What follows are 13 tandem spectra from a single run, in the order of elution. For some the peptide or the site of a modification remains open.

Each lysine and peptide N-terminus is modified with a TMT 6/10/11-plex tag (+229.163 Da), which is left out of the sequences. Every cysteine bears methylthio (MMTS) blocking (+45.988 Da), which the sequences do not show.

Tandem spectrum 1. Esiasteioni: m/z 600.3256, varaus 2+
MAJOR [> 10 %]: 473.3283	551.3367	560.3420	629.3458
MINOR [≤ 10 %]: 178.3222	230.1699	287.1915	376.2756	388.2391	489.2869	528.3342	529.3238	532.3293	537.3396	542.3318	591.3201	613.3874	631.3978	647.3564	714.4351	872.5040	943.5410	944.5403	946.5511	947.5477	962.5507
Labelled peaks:
376.2756	y1
473.3283	y2
287.1915	b1
388.2391	b2
489.2869	b3
613.3874	y4-H3PO4
714.4351	y5-H3PO4
629.3458	b5-H3PO4
551.3367	p-H3PO4++
591.3201	p-H2O++
230.1699	cleaved tag
Putative peptide: GTTAS[Phospho]PK
Posterior probability: 0.85
Competing matches: GTT[Phospho]ASPK - 0.10
Formula: C43[13C]8H89N10[15N]2O18P
Calculated mass: 1198.6364 Da
Precursor mass error: +0.2 ppm
Cleavages seen: 5 of 6
Measured neutral mass: 1198.637 Da

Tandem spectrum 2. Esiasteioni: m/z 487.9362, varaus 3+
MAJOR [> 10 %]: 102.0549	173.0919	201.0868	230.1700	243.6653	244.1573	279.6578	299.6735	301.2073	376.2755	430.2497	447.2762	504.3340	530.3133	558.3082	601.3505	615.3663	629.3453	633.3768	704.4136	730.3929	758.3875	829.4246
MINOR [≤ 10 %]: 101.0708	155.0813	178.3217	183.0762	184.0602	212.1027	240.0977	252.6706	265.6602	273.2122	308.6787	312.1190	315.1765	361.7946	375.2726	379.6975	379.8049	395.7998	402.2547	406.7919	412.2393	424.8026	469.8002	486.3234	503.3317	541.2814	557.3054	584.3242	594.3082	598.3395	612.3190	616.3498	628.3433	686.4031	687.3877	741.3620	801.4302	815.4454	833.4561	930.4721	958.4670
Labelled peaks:
376.2755	y1
504.3340	y2
252.6706	y2++
633.3768	y3
704.4136	y4
833.4561	y5
301.2073	b1
430.2497	b2
558.3082	b3
629.3453	b4
758.3875	b5
829.4246	b6
958.4670	b7
486.3234	y2-H2O
244.1573	y2-NH3++
615.3663	y3-H2O
616.3498	y3-NH3
308.6787	y3-NH3++
686.4031	y4-H2O
687.3877	y4-NH3
815.4454	y5-H2O
412.2393	b2-H2O
541.2814	b3-NH3
612.3190	b4-NH3
741.3620	b5-NH3
273.2122	a1
402.2547	a2
530.3133	a3
601.3505	a4
730.3929	a5
801.4302	a6
930.4721	a7
173.0919	int(AE-CO)
183.0762	int(AE-H2O)
201.0868	int(AE)
101.0708	Imm-Q
102.0549	Imm-E
230.1700	cleaved tag
Putative peptide: AEQAEAEQK
Posterior probability: 0.99
Formula: C56[13C]8H106N14[15N]2O22
Calculated mass: 1460.7877 Da
Precursor mass error: -0.6 ppm
Cleavages seen: 8 of 8
Measured neutral mass: 1460.787 Da

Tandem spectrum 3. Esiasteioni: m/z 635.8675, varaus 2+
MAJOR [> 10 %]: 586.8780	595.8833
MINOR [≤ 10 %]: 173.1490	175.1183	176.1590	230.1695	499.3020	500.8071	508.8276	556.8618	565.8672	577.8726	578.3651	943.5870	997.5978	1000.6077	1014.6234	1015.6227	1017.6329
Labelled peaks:
175.1183	y1
499.3020	y5-H3PO4
586.8780	p-H3PO4++
230.1695	cleaved tag
Putative peptide: SKGIAT[Phospho]R
Posterior probability: 0.70
Competing matches: S[Phospho]KGIATR - 0.20
Measured neutral mass: 1269.720 Da

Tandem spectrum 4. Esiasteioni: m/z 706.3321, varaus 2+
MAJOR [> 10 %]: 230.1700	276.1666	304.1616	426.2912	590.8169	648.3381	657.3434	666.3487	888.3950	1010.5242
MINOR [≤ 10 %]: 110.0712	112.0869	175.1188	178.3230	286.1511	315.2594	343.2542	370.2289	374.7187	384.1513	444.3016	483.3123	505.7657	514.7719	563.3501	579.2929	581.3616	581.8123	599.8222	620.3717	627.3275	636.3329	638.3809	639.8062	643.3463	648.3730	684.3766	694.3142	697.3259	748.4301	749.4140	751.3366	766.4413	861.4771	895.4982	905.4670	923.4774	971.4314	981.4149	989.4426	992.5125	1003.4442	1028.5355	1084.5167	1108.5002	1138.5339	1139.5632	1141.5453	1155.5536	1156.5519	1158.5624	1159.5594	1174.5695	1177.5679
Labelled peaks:
175.1188	y1
304.1616	y2
694.3142	y5
751.3366	y6
888.3950	y7
343.2542	b1
1108.5002	b7
286.1511	y2-H2O
971.4314	y8-H3PO4
426.2912	b2-H3PO4
563.3501	b3-H3PO4
620.3717	b4-H3PO4
748.4301	b5-H3PO4
374.7187	b5-H3PO4++
895.4982	b6-H3PO4
1010.5242	b7-H3PO4
505.7657	b7-H3PO4++
1139.5632	b8-H3PO4
315.2594	a1
657.3434	p-H3PO4++
697.3259	p-H2O++
110.0712	Imm-H
112.0869	Imm-R-NH3
230.1700	cleaved tag
Putative peptide: IT[Phospho]HGQFDER
Posterior probability: 0.99
Formula: C55[13C]4H92N16[15N]O21P
Calculated mass: 1410.6496 Da
Precursor mass error: +0.0 ppm
Cleavages seen: 6 of 8
Measured neutral mass: 1410.650 Da

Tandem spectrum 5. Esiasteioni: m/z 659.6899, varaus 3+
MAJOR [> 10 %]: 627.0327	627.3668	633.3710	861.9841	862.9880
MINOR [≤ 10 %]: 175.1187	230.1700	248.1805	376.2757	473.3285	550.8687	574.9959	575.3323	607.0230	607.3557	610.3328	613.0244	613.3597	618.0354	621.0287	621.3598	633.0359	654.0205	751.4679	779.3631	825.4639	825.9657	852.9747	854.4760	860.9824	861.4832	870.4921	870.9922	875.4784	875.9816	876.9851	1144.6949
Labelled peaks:
175.1187	y1
779.3631	b5
550.8687	y5-H3PO4++
610.3328	b7-H3PO4++
852.9747	b9-H3PO4++
627.0327	p-H3PO4+++
654.0205	p-NH3+++
230.1700	cleaved tag
Putative peptide: CASLEKT[Phospho]KQR
Posterior probability: 0.90
Formula: C72[13C]12H149N19[15N]3O25PS2
Calculated mass: 1976.0557 Da
Precursor mass error: -4.0 ppm
Cleavages seen: 2 of 9
Measured neutral mass: 1976.048 Da

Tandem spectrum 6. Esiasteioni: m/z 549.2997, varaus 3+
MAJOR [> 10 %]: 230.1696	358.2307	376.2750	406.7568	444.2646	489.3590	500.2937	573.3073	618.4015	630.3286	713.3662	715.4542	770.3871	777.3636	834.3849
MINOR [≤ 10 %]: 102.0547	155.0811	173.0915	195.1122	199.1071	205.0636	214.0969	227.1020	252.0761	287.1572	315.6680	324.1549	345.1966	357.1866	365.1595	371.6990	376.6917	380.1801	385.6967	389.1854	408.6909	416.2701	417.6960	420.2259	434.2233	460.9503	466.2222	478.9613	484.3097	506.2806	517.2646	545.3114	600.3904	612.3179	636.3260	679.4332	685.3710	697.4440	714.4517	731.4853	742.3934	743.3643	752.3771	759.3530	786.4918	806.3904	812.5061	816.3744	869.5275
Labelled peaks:
376.2750	y1
489.3590	y2
618.4015	y3
715.4542	y4
358.2307	y4++
812.5061	y5
406.7568	y5++
869.5275	y6
345.1966	b1
444.2646	b2
573.3073	b3
630.3286	b4
777.3636	b5
834.3849	b6
600.3904	y3-H2O
697.4440	y4-H2O
612.3179	b4-H2O
713.3662	b5-CH4SO
759.3530	b5-H2O
770.3871	b6-CH4SO
816.3744	b6-H2O
416.2701	a2
545.3114	a3
806.3904	a6
155.0811	int(GP)
195.1122	int(PP)
199.1071	int(PE-CO)
205.0636	int(GM[Oxidation])
227.1020	int(PE)
324.1549	int(PPE)
102.0547	Imm-E
230.1696	cleaved tag
Putative peptide: DVEGM[Oxidation]GPPEIK
Posterior probability: 0.99
Formula: C66[13C]8H122N14[15N]2O23S
Calculated mass: 1644.8799 Da
Precursor mass error: -1.6 ppm
Cleavages seen: 10 of 10
Measured neutral mass: 1644.877 Da

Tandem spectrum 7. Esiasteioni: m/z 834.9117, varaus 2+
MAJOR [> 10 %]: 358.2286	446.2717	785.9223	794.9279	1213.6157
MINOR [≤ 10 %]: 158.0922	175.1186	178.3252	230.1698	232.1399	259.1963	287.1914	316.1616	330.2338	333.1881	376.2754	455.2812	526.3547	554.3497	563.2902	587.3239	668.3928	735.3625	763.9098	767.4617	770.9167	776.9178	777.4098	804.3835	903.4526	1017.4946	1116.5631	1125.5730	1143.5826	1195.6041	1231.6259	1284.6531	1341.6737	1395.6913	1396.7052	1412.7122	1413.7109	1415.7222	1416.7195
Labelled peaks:
175.1186	y1
232.1399	y2
333.1881	y3
446.2717	y4
735.3625	y7
287.1914	b1
358.2286	b2
455.2812	b3
554.3497	b4
668.3928	b5
767.4617	b6
158.0922	y1-NH3
316.1616	y3-NH3
804.3835	y8-H3PO4
903.4526	y9-H3PO4
1017.4946	y10-H3PO4
1116.5631	y11-H3PO4
1213.6157	y12-H3PO4
1284.6531	y13-H3PO4
1125.5730	b10-H3PO4
259.1963	a1
330.2338	a2
526.3547	a4
785.9223	p-H3PO4++
230.1698	cleaved tag
Putative peptide: GAPVNVS[Phospho]SSDLTGR
Posterior probability: 0.90
Formula: C63[13C]4H115N19[15N]O27P
Calculated mass: 1667.8083 Da
Precursor mass error: +0.3 ppm
Cleavages seen: 11 of 13
Measured neutral mass: 1667.809 Da

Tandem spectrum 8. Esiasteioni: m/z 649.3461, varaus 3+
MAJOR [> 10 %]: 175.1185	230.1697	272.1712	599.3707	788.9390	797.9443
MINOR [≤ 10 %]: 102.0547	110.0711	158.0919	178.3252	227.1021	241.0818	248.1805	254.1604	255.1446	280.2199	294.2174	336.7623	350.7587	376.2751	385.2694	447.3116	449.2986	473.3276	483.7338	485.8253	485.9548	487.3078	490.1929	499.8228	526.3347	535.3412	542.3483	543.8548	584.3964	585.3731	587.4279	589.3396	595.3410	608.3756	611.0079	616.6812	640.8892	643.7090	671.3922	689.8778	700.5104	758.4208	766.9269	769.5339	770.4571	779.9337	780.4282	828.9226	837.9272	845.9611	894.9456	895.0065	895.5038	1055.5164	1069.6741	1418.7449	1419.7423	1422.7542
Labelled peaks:
175.1185	y1
272.1712	y2
587.4279	b1
294.2174	b1++
700.5104	b2
350.7587	b2++
837.9272	b10++
158.0919	y1-NH3
254.1604	y2-H2O
255.1446	y2-NH3
769.5339	b3-H3PO4
385.2694	b3-H3PO4++
449.2986	b4-H3PO4++
499.8228	b5-H3PO4++
1069.6741	b6-H3PO4
535.3412	b6-H3PO4++
599.3707	b7-H3PO4++
689.8778	b8-H2O++
788.9390	b10-H3PO4++
828.9226	b10-H2O++
616.6812	p-H3PO4+++
230.1697	cleaved tag
Putative peptide: KIS[Phospho]QTAQTYDPR
Posterior probability: 0.85
Formula: C76[13C]8H139N20[15N]2O28P
Calculated mass: 1945.0076 Da
Precursor mass error: +4.6 ppm
Cleavages seen: 4 of 11
Measured neutral mass: 1945.016 Da

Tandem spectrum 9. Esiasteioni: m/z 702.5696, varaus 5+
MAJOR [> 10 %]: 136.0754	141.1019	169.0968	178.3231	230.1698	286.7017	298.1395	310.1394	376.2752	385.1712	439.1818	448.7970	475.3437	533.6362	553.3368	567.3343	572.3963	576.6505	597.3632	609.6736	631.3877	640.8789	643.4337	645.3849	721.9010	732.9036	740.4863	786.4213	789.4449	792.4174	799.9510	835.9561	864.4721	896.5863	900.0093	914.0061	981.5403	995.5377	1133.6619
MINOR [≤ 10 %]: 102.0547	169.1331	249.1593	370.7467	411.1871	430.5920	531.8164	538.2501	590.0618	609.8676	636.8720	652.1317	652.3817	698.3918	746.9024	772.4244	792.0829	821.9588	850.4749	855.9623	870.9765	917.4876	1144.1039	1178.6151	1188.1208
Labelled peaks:
376.2752	y1
475.3437	y2
572.3963	y3
286.7017	y3++
643.4337	y4
740.4863	y5
370.7467	y5++
609.8676	b10++
645.3849	b11++
430.5920	b11+++
799.9510	b14++
533.6362	b14+++
864.4721	b15++
576.6505	b15+++
914.0061	b16++
609.6736	b16+++
995.5377	b17++
636.8720	b11-NH3++
855.9623	b15-NH3++
1144.1039	b20-H3PO4++
141.1019	int(PA-CO)
169.0968	int(PA)
298.1395	int(PAE)
310.1394	int(PPD)
385.1712	int(SPAE)
439.1818	int(PPDE)
538.2501	int(PPDEV)
102.0547	Imm-E
136.0754	Imm-Y
230.1698	cleaved tag
Putative peptide: RGPARPSLPGAPPDEVYLS[Phospho]DSPAEPAPVK
Posterior probability: 0.45
Competing matches: RGPARPSLPGAPPDEVYLSDS[Phospho]PAEPAPVK - 0.40
Measured neutral mass: 3507.812 Da

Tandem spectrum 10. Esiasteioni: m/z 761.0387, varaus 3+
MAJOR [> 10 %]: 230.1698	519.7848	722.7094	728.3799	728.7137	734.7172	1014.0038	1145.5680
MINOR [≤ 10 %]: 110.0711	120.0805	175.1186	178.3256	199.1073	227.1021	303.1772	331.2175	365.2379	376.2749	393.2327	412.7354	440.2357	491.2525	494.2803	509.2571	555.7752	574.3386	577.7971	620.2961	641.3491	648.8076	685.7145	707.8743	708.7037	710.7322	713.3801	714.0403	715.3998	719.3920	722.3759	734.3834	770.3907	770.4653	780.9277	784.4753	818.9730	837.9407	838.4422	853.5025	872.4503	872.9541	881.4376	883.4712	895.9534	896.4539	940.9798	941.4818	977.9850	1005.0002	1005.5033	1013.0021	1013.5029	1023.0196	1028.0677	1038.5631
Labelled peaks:
175.1186	y1
303.1772	y2
440.2357	y3
393.2327	b1
494.2803	b2
641.3491	b3
770.3907	b4
883.4712	b5
1145.5680	b7
837.9407	b10++
509.2571	y4-H3PO4
1038.5631	y7-H3PO4
519.7848	y7-H3PO4++
895.9534	y13-H3PO4++
872.4503	b11-H3PO4++
940.9798	b12-H3PO4++
365.2379	a1
728.3799	p-H3PO4+++
491.2525	int(TFEI)
110.0711	Imm-H
120.0805	Imm-F
230.1698	cleaved tag
838.4422	b10++ M+1
872.9541	b11-H3PO4++ M+1
896.4539	y13-H3PO4++ M+1
941.4818	b12-H3PO4++ M+1
Putative peptide: YTFEIFDGKDS[Phospho]HQR
Posterior probability: 0.99
Formula: C94[13C]8H152N23[15N]2O32P
Calculated mass: 2280.0982 Da
Precursor mass error: -1.7 ppm
Cleavages seen: 10 of 13
Measured neutral mass: 2280.094 Da

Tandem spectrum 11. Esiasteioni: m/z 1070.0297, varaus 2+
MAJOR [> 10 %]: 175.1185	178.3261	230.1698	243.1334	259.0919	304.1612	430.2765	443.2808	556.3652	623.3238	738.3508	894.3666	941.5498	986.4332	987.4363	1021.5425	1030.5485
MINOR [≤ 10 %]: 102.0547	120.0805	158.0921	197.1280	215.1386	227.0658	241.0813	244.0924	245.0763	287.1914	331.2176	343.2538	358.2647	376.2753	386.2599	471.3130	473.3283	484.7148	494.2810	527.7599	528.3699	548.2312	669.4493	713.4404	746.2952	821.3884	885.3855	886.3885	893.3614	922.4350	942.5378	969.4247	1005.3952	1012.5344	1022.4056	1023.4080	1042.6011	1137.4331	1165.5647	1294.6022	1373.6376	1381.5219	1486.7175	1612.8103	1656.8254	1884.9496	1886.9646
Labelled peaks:
175.1185	y1
430.2765	y4
287.1914	b1
386.2599	b2
443.2808	b3
556.3652	b4
669.4493	b5
942.5378	b8
158.0921	y1-NH3
358.2647	a2
528.3699	a4
102.0547	Imm-E
230.1698	cleaved tag
Putative peptide: GVGIISEGNET[Phospho]VEDIAAR
Posterior probability: 0.50
Competing matches: GVGIIS[Phospho]EGNETVEDIAAR - 0.40
Measured neutral mass: 2138.045 Da

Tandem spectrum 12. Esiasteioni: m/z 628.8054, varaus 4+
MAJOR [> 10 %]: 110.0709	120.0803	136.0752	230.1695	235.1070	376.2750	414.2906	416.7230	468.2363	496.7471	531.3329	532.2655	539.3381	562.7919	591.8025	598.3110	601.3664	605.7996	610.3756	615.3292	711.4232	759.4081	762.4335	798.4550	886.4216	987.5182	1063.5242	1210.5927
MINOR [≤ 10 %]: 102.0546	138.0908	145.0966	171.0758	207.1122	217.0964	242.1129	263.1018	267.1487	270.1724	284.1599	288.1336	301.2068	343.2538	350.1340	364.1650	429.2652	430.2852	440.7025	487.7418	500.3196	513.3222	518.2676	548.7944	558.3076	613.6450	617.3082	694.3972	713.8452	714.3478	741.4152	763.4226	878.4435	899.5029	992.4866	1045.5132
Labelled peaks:
376.2750	y1
539.3381	y2
270.1724	y2++
610.3756	y3
711.4232	y4
798.4550	y5
899.5029	y6
343.2538	b1
430.2852	b2
531.3329	b3
694.3972	b4
513.3222	b3-H2O
763.4226	b5-H3PO4
878.4435	b6-H3PO4
992.4866	b8-H3PO4
1063.5242	b9-H3PO4
1210.5927	b10-H3PO4
207.1122	int(FS-CO)
217.0964	int(FS-H2O)
235.1070	int(FS)
120.0803	Imm-F
136.0752	Imm-Y
230.1695	cleaved tag
Putative peptide: LSTYS[Phospho]DGGAFFSATSTAYK
Posterior probability: 0.98
Formula: C105[13C]8H169N22[15N]2O38P
Calculated mass: 2511.1976 Da
Precursor mass error: -2.0 ppm
Cleavages seen: 10 of 18
Measured neutral mass: 2511.192 Da

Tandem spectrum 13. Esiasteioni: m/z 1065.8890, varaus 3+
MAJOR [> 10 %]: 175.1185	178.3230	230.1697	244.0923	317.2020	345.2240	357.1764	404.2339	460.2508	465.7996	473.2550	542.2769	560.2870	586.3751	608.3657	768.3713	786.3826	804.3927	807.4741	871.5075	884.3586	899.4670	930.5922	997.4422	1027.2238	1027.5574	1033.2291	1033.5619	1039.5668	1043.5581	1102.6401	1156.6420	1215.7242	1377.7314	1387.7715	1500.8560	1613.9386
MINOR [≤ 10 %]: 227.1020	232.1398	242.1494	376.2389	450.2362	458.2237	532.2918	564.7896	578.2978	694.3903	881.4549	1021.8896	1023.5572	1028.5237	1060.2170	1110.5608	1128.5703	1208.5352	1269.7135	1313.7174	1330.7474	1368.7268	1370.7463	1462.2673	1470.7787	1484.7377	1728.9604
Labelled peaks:
175.1185	y1
232.1398	y2
345.2240	y3
460.2508	y4
930.5922	y6
465.7996	y6++
1102.6401	y8
1215.7242	y9
608.3657	y9++
1330.7474	y10
1387.7715	y11
694.3903	y11++
1500.8560	y12
1613.9386	y13
807.4741	y13++
1728.9604	y14
317.2020	b1
404.2339	b2
884.3586	b6
997.4422	b7
1313.7174	y10-NH3
1370.7463	y11-NH3
473.2550	b3-H2O
560.2870	b4-H3PO4
786.3826	b6-H3PO4
899.4670	b7-H3PO4
1128.5703	b9-H3PO4
1208.5352	b9-H2O
1484.7377	b12-H3PO4
376.2389	a2
1033.2291	p-H3PO4+++
1060.2170	p-NH3+++
227.1020	int(PE)
242.1494	int(LQ)
244.0923	int(QD)
357.1764	int(LQD)
458.2237	int(TLQD)
586.3751	int(DKI)
230.1697	cleaved tag
Putative peptide: SSSS[Phospho]PELQTLQDILGDLGDKIDIGR
Posterior probability: 0.65
Competing matches: SSS[Phospho]SPELQTLQDILGDLGDKIDIGR - 0.30
Measured neutral mass: 3194.645 Da

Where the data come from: Organism: Mus musculus. The sample: strain: C57BL/6J; material: quadriceps muscle; extract: TiO2 phosphopeptide enrichment (acetyl-lysine flow-through); sex: female; mixed groups: young, aged, aged + Corylin, pooled reference. The peptides come from proteins digested with trypsin. MS/MS acquired on Orbitrap Fusion Lumos.